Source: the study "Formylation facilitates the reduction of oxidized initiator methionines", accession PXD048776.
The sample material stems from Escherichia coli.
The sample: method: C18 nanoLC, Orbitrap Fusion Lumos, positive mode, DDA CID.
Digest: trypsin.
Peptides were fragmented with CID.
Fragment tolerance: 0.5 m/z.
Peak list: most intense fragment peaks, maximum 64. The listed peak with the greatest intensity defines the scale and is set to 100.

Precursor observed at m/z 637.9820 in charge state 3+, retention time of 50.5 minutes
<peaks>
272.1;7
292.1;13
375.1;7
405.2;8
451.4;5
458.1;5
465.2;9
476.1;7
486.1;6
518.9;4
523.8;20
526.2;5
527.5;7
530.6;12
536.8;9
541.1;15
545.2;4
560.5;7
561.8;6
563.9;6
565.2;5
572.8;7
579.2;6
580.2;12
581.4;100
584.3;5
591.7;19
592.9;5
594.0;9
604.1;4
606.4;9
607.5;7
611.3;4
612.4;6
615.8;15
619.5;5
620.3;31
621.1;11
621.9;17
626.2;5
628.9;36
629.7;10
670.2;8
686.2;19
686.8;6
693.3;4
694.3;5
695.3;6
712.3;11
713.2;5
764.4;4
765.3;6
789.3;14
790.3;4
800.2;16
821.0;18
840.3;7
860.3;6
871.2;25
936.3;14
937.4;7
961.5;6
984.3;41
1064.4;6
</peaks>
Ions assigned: y2 +PR (272.1) | y5 +PGD (541.1) | y6 +E (670.2) | y8 +GI (840.3) | b5 (584.3) | b6 +Q (712.3) | b9(2+) +W[+15.9949]SA (536.8) | b11(2+) +GI (621.9) | b12(2+) +E (686.2) | b15(2+) +PGD (821.0) | y11-H2O(2+) (591.7) | b6 M+1 (713.2)
Top candidate: RADQIQW[+15.9949]SAGIEPGDPR - 70%